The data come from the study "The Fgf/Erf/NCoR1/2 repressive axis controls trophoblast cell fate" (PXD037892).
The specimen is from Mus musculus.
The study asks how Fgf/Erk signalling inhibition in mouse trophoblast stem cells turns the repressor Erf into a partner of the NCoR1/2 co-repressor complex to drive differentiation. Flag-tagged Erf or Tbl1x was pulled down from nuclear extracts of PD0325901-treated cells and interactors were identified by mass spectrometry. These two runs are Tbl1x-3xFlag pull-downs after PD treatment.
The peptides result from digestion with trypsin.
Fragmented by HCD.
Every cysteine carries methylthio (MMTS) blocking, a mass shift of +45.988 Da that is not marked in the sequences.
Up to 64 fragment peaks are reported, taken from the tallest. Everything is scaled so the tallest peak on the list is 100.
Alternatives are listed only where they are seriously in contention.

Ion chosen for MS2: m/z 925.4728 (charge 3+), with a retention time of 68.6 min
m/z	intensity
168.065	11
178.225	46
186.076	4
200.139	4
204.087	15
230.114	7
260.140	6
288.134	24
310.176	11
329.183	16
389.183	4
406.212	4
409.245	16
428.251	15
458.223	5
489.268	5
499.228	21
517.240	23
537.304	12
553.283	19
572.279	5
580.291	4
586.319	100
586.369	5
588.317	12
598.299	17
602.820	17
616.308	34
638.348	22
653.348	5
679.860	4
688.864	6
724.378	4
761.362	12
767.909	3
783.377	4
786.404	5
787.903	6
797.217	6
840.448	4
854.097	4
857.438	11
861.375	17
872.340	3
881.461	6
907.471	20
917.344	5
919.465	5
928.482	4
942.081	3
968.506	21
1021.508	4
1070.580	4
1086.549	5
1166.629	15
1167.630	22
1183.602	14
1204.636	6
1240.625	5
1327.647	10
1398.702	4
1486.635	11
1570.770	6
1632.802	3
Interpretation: KAVEPSEVQHVTAASGPASAAAEPPSTGK
Match probability: 99%
Other candidates: none found
Modified residues: none
Theoretical neutral mass: 2773.3883 Da
Precursor error: +3.0 ppm
Bonds covered: 17 of 28
Precursor neutral mass: 2773.397 Da
Stretches of unproven order: K1-A2, V3-E4, P5-V8, A18-S19, A22-E23, P25-K29
Explained peaks: 489.268 -> y(5), 586.319 -> y(6), 786.404 -> y(8), 857.438 -> y(9), 928.482 -> y(10), 1086.549 -> y(12), 1183.602 -> y(13), 1240.625 -> y(14), 1327.647 -> y(15), 1398.702 -> y(16), 1570.770 -> y(18), 200.139 -> b(2), 428.251 -> b(4), 840.448 -> b(8), 968.506 -> b(9), 553.283 -> b(10)^2+, 1204.636 -> b(11), 602.820 -> b(11)^2+, 653.348 -> b(12)^2+, 688.864 -> b(13)^2+, 724.378 -> b(14)^2+, 767.909 -> b(15)^2+, 679.860 -> b(13)-18^2+, 787.903 -> b(16)-17^2+, 1021.508 -> b(22)-18^2+, 919.465 -> parent-18^3+, 230.114 -> int AAS